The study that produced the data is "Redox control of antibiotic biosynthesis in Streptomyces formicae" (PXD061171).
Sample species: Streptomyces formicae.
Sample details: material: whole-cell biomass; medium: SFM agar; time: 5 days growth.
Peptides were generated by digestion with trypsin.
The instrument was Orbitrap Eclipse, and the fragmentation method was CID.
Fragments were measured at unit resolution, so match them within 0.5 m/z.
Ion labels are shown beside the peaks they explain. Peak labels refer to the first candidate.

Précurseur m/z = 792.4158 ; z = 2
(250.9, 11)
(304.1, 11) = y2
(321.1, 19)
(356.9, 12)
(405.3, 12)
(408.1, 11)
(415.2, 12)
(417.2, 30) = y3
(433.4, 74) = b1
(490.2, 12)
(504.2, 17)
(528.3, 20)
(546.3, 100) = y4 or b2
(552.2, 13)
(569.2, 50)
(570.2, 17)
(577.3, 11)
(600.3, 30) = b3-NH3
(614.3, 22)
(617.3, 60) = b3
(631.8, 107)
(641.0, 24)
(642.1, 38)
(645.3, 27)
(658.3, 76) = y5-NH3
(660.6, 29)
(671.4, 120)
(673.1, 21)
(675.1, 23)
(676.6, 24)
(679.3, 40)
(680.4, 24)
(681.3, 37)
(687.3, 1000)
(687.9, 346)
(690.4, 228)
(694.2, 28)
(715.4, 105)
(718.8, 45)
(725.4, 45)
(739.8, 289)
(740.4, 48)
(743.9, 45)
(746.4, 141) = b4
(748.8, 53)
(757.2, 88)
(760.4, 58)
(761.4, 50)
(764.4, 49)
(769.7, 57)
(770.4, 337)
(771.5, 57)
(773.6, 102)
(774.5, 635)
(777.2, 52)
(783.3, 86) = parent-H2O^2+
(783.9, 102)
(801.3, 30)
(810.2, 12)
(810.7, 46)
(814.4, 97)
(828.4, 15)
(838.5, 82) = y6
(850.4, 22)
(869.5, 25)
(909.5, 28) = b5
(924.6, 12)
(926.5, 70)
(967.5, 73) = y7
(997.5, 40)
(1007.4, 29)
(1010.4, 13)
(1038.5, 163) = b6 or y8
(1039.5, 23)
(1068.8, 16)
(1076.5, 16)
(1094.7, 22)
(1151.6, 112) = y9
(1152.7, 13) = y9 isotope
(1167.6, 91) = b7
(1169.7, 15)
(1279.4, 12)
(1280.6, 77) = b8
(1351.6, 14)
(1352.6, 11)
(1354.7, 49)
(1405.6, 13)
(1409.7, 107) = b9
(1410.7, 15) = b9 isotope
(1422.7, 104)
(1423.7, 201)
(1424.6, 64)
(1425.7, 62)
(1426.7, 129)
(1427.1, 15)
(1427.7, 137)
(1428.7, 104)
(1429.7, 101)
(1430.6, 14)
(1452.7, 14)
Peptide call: (tmtpro)-QLAEYEEIER
Confidence: highly likely, 90%
Lower-ranked matches: none close
PTMs: a TMTpro tag on the N-terminus | Calculated mass: 1582.8163 Da | Mass error: +0.4 ppm | Intensity explained: 18% | Bonds covered: 7 of 9 | Protein match: Transcriptional regulator, PadR family (KY5_0822c, A0A291Q261) | Protein's organism: Streptomyces formicae | Observed mass: 1582.817 Da | Residues the ladder does not order: L2-A3